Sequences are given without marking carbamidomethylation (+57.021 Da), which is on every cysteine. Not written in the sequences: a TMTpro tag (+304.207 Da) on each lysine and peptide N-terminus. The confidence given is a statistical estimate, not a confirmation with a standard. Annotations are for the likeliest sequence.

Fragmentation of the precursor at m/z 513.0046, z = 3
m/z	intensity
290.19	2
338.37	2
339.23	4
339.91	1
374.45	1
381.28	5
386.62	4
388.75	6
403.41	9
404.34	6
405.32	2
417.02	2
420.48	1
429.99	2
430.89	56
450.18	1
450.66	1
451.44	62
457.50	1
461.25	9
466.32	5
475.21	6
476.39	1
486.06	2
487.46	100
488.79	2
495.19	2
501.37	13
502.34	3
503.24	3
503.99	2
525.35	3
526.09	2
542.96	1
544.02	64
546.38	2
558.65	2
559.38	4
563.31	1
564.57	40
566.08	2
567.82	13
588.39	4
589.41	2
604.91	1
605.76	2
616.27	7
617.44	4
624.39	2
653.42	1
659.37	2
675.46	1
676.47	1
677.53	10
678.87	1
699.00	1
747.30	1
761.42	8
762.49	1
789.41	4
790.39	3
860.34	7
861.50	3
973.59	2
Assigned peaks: 451.44 -> y1+ +K, 564.57 -> y2+ +L, 677.53 -> y3+ +L, 475.21 -> y6++ +SAL, 430.89 -> b6++, 487.46 -> b7++ +L, 544.02 -> b8++ +L, 546.38 -> y2-H2O+
Proposed peptide: NIGSALLLK
Confidence: 90%
Runners-up: DVVELLIK (confidence 10%)
Calculated monoisotopic mass: 1535.9896 Da | Explained intensity: 66% | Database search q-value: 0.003 | Protein: RAD50-interacting protein 1 (Rint1, Q8BZ36) | Position in protein: 740-748 | Species: Mus musculus | Specificity: one end was not made by the enzyme | Residues the ladder does not order: N1-G3, S4-L6

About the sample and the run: The biological material was derived from Mus musculus. The sample: material: retina; mixed conditions: nine mouse strains at 4, 12 and 18 months, both sexes, plus pooled carrier channel. Proteolytic enzyme: trypsin. These are CID spectra acquired on Orbitrap Eclipse. Expect fragment mass errors of up to 0.5 m/z.